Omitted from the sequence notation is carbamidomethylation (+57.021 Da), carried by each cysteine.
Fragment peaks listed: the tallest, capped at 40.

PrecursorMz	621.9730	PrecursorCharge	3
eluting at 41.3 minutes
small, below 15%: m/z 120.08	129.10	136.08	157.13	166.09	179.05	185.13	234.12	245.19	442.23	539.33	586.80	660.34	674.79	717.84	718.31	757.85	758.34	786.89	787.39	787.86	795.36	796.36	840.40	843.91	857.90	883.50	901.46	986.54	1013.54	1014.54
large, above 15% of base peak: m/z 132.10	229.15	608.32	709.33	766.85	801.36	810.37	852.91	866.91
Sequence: AICGAIRRMGESDDSIL
Confidence: 90%
PTMs: only the fixed ones; Calculated mass: 1862.8979 Da; Cleavages seen: 5 of 16; Organism: Homo sapiens; Stretches of unproven order: A1-I2, C3-D13
Annotated peaks: 810.37 [b15^2]; 766.85 [b14^2]; 132.10 [y1]; 801.36 [b15-18^2]; 866.91 [b16^2]; 709.33 [b13^2]; 157.13 [a2]; 840.40 [y15^2]; 857.90 [b16-18^2]; 185.13 [b2]; 245.19 [y2]; 758.34 [b14-17^2]; 757.85 [b14-18^2]

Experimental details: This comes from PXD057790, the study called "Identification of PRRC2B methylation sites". The sample was taken from Homo sapiens. The protein sample was treated with chymotrypsin for digestion. The measurements used Q Exactive as the mass spectrometer and HCD for fragmentation.